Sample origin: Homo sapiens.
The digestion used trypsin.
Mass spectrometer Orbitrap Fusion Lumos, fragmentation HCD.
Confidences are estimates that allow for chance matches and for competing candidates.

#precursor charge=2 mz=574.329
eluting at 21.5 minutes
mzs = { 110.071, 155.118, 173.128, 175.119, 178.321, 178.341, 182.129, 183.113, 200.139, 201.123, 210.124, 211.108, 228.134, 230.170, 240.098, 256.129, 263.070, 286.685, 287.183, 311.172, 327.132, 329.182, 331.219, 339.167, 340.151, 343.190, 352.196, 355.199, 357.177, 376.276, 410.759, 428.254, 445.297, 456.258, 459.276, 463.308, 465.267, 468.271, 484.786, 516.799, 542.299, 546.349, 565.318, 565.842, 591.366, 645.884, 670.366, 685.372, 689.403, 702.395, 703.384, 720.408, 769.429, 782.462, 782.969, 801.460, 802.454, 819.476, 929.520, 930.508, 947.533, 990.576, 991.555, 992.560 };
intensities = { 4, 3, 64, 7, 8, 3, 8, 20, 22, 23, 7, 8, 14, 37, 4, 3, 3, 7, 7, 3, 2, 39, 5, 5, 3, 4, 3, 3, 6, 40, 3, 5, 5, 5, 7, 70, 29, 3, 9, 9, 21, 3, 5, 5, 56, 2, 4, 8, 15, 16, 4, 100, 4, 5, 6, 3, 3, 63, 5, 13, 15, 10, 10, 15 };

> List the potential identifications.
TVQVEQSK[TMT6plex]
Probability: 0.99
Lower-ranked matches: none

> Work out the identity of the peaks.
173.128  a2+
183.113  b2-H2O+
200.139  internal-VQ-CO
201.123  b2+
228.134  internal-VQ
230.170  tag ion
311.172  b3-H2O+
329.182  b3+
339.167  internal-QVE-H2O
352.196  y4-NH3++
357.177  internal-QVE
376.276  y1+
428.254  b4+
445.297  y2-H2O+
463.308  y2+
465.267  y6-H2O++
565.318  precursor-H2O++
591.366  y3+
702.395  y4-H2O+
703.384  y4-NH3+
720.408  y4+
801.460  y5-H2O+
802.454  y5-NH3+
819.476  y5+
929.520  y6-H2O+
930.508  y6-NH3+
947.533  y6+

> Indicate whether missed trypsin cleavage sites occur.
No.

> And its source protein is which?
Septin-7 (SEPTIN7, Q16181), residues 90 to 97.

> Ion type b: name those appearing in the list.
b2, b3 and b4.

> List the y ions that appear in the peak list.
y1, y2, y3, y4, y5 and y6.